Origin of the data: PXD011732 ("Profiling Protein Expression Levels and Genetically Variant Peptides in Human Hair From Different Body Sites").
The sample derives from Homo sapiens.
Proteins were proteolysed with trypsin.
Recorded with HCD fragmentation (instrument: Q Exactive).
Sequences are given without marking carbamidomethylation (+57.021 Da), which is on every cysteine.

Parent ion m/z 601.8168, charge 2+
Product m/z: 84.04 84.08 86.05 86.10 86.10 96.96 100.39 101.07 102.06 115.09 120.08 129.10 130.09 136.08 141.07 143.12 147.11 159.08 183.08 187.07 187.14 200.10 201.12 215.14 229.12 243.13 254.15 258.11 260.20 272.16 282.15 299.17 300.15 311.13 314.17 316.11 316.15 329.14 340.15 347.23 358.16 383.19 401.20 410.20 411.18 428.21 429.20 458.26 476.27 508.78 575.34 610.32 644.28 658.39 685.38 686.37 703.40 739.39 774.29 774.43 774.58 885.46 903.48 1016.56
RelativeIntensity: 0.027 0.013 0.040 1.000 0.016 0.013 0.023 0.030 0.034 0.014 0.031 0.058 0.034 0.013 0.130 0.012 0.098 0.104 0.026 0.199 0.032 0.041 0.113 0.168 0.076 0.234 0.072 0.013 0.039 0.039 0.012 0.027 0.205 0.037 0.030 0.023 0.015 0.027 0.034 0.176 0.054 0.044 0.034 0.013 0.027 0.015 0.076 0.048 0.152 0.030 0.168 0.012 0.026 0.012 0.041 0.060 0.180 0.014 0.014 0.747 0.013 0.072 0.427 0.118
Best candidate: ADLEAQVESLK [secure]
Modifications: none
Molecular formula: C51H87N13O20
Calculated monoisotopic mass: 1201.6190 Da
Bond coverage: 9 of 10
Measured neutral mass: 1201.619 Da
Marked peaks: 84.04 [imm(E-18)], 84.08 [imm(K-17)], 86.10 [imm(L/I)], 101.07 [imm(Q)], 102.06 [imm(E)], 129.10 [y1-18], 130.09 [y1-17], 147.11 [y1], 159.08 [a2], 187.07 [b2], 200.10 [int AQ], 201.12 [int SL], 215.14 [int LE-28], 229.12 [int DL], 243.13 [int LE], 260.20 [y2], 272.16 [a3], 282.15 [b3-18], 299.17 [int AQV], 300.15 [b3], 311.13 [int EAQ-18], 314.17 [int LEA], 316.15 [int VES], 329.14 [int EAQ], 340.15 [int DLE-18], 347.23 [y3], 358.16 [int DLE], 401.20 [a4], 411.18 [b4-18], 428.21 [int EAQV], 429.20 [b4], 458.26 [y4-18], 476.27 [y4], 508.78 [y9^2], 575.34 [y5], 685.38 [y6-18], 686.37 [y6-17], 703.40 [y6], 774.43 [y7], 885.46 [y8-18], 903.48 [y8], 1016.56 [y9]